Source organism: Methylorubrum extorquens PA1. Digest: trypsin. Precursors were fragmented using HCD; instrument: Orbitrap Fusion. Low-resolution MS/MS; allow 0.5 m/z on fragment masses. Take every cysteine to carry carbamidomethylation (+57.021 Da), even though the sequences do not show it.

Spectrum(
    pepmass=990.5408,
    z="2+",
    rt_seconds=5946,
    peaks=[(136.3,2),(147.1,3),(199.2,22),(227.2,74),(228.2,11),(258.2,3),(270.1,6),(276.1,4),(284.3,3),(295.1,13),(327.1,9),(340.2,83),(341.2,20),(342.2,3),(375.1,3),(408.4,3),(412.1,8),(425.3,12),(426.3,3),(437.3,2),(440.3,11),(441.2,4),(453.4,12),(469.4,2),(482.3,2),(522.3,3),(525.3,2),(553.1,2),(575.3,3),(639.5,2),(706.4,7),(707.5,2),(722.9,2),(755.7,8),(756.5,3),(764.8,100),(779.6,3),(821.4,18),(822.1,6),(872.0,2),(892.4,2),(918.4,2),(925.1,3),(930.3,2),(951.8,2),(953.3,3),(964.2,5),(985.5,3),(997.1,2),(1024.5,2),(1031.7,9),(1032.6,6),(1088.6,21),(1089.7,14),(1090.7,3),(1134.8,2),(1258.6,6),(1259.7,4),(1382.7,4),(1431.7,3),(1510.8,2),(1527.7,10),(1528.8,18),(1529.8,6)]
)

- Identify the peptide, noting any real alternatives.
  LLLLPGDGIGPEVMAEVEK 0.99

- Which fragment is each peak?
  y1 147.1
a2 199.2
b2 227.2
y2-H2O 258.2
y2 276.1
b3 340.2
y3 375.1
a4 425.3
b4 453.4
a5 522.3
y5 575.3
y6 706.4
y6 M+1 707.5
y15^2 764.8
b8 779.6
y16^2 821.4
b9 892.4
y18-H2O^2 925.1
y9 1031.7
y9 M+1 1032.6
y10 1088.6
y10 M+1 1089.7
y12 1258.6
y12 M+1 1259.7
y15-NH3 1510.8
y15 1527.7

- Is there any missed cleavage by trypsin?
  The peptide contains none.